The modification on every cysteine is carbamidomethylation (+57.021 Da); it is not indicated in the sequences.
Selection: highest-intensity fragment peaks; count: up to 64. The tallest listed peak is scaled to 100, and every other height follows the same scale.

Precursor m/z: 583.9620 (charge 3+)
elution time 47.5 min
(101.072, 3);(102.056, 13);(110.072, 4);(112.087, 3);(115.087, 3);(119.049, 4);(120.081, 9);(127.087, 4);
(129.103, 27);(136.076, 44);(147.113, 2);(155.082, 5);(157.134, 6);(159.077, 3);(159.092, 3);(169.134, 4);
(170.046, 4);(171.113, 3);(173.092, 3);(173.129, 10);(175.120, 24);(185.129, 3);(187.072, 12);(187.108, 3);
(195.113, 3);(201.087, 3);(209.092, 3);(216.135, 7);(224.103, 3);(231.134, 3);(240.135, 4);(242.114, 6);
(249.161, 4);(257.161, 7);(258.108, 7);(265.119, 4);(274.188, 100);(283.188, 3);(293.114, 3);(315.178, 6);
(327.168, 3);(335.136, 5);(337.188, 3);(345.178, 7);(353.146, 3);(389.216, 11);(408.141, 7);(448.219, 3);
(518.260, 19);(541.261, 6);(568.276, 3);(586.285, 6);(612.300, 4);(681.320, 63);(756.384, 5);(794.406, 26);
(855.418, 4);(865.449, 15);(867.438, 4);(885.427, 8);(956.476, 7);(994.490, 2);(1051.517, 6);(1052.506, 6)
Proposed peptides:
1. SKEPGSLGEALYEDVR [99%]
Mods: none; Chemical formula: C75H120N20O28; Error: +3.5 ppm; Matched intensity: 78%; Backbone bonds with an ion: 12 of 15; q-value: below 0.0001; From protein: Pyruvate:ferredoxin (Flavodoxin) oxidoreductase (HMPREF9195_00206, A0AA87NRN2); Neutral mass: 1748.864 Da; Order taken from the database: S1-K2, P4-S6
Assigned peaks:
  102.056 imm(E)
  112.087 imm(R-NH3)
  127.087 int PG-CO
  136.076 imm(Y)
  155.082 int PG
  157.134 int AL-CO
  159.077 int GE-CO
  171.113 int LG
  173.092 b3++
  175.120 y1+
  185.129 int AL
  187.072 int GE
  195.113 y3++
  201.087 int EA
  216.135 b2+
  224.103 int PGS-H2O
  242.114 int PGS
  257.161 y2-NH3+
  258.108 int GEA
  265.119 int YE-CO
  274.188 y2+
  293.114 int YE
  327.168 b3-H2O+
  345.178 b3+
  389.216 y3+
  408.141 int YED
  518.260 y4+
  541.261 int PGSLGE
  568.276 b6-H2O+
  586.285 b6+
  681.320 y5+
  756.384 b8+
  794.406 y6+
  865.449 y7+
  885.427 b9+
  956.476 b10+
  994.490 y8+
  1051.517 y9+

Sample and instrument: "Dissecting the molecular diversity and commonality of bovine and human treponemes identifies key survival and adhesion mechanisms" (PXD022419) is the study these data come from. Experimental condition: material: cell pellet. Proteins were cut into peptides with trypsin. These spectra were measured on Q Exactive.